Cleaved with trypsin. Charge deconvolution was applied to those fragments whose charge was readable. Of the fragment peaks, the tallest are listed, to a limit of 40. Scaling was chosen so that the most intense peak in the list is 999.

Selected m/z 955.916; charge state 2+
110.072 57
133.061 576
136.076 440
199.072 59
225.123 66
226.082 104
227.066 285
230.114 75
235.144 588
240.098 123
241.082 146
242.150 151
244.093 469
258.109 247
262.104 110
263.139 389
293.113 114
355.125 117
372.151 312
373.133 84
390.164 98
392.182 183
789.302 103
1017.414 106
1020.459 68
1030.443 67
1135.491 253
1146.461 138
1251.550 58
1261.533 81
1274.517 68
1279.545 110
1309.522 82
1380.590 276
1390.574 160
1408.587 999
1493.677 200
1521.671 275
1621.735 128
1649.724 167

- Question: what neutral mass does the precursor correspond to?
  1909.817 Da, from (m/z − 1.00728) × 2.

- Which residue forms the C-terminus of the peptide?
  N = asparagine.

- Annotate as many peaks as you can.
  y1 133.06
y2 262.10
y3 390.16
b2 263.14
b3 392.18
b8 1020.46
b9 1135.49
b11 1279.55
b12 1408.59
b13 1521.67
b14 1649.72
y2-H2O 244.09
y3-H2O 372.15
y3-NH3 373.13
y11-NH3 1274.52
b11-H2O 1261.53
b12-H2O 1390.57
a2 235.14
a11 1251.55
a12 1380.59
a13 1493.68
a14 1621.74
internal QE-CO 230.11
internal QE-H2O 240.10
internal IQ 242.15
internal QE 258.11
internal YE 293.11
imm(Y) 136.08

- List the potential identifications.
    VYELDERDDGSEIQEN | confident, 99%

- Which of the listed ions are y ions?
  y1, y2 and y3.

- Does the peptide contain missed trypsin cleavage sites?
  1 in total, after R7.

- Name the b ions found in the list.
  b2, b3, b8, b9, b11, b12, b13 and b14.

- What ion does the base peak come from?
  m/z 1408.587 is assigned as b12, that is, the first 12 residues (VYELDERDDGSE), charge 1+.